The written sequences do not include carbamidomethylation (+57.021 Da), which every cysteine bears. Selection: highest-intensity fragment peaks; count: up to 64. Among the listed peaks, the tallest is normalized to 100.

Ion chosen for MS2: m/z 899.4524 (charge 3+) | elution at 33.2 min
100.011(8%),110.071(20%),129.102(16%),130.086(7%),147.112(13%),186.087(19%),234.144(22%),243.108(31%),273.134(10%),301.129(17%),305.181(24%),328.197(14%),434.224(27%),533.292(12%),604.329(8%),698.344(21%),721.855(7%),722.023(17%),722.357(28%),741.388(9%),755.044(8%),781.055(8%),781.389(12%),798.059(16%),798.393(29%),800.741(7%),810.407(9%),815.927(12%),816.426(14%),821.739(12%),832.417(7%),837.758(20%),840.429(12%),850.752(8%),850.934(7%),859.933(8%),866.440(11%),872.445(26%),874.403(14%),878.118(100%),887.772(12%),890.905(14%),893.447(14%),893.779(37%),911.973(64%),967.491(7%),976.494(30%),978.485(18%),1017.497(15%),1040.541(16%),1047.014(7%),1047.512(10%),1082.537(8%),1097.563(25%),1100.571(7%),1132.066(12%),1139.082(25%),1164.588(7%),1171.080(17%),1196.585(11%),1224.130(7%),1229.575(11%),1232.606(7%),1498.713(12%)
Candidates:
- GQGIM(ox)NKEPAVIGRPDFEHAVEASK, probability 0.99
Modified residues: oxidation on M5; Precursor mass error: -1.3 ppm; Intensity explained: 66%; Bond coverage: 17 of 24; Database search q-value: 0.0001; Measured neutral mass: 2695.335 Da; Stretches of unproven order: G1-Q2, P9-I12, G13-R14, P15-D16, F17-E18
Interpreted peaks: imm(H) (110.07); y1-H2O (129.10); y1-NH3 (130.09); y1 (147.11); b2 (186.09); y2 (234.14); b3 (243.11); y3 (305.18); y4 (434.22); y5 (533.29); y6 (604.33); y13^2 (721.86); y7 (741.39); b8-CH4SO (810.41); y23^3 (837.76); b16^2 (840.43); b8 (874.40); p-CH4SO^3 (878.12); p-H2O^3 (893.45); p-NH3^3 (893.78); y17^2 (911.97); y18-H2O^2 (967.49); y18^2 (976.49); b18^2 (978.49); y9 (1017.50); y19^2 (1040.54); b19^2 (1047.01); b19^2+i (1047.51); b20^2 (1082.54); y20^2 (1097.56); b21^2 (1132.07); y21-CH4SO^2 (1139.08); y21^2 (1171.08); b22^2 (1196.59); y11 (1229.58)

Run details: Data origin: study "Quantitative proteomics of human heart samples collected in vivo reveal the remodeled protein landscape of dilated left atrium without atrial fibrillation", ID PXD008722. This one is from Homo sapiens. The sample: material: right atrium biopsy; clinical group: mitral valve regurgitation; fraction: 12. The sample was digested using trypsin. MS2 spectra: HCD, acquired on Q Exactive.